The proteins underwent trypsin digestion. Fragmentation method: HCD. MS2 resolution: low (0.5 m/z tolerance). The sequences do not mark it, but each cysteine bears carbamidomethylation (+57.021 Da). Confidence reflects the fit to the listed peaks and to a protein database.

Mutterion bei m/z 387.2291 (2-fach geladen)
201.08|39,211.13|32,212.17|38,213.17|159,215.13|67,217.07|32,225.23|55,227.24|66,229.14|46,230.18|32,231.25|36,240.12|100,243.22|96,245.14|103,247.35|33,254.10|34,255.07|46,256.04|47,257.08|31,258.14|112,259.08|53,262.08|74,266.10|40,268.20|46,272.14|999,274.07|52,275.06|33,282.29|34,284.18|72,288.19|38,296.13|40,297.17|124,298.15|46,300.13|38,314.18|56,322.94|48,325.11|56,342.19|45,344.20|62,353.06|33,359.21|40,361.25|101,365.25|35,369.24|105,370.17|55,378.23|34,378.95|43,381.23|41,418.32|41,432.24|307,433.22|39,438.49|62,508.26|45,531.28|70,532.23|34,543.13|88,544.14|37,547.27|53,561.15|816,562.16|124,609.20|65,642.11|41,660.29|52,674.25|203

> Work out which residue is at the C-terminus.
Arginine, symbol R.

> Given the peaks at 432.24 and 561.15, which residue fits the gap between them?
Delta = 128.91; match: glutamate (E) (residue mass 129.04).

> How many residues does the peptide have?
7 residues in total.

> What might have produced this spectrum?
1) VLEAVSR (fairly confident, 95%)

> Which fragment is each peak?
213.17 → b2
245.14 → y2-NH3
262.08 → y2
272.14 → y5-H2O^2+
314.18 → a3
342.19 → b3
361.25 → y3
432.24 → y4
433.22 → y4 13C
543.13 → y5-H2O
561.15 → y5
562.16 → y5 13C
674.25 → y6

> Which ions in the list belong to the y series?
y2, y3, y4, y5 and y6.

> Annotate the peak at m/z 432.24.
The identity of the m/z 432.24 peak is y4: the last 4 residues (AVSR), charge 1+.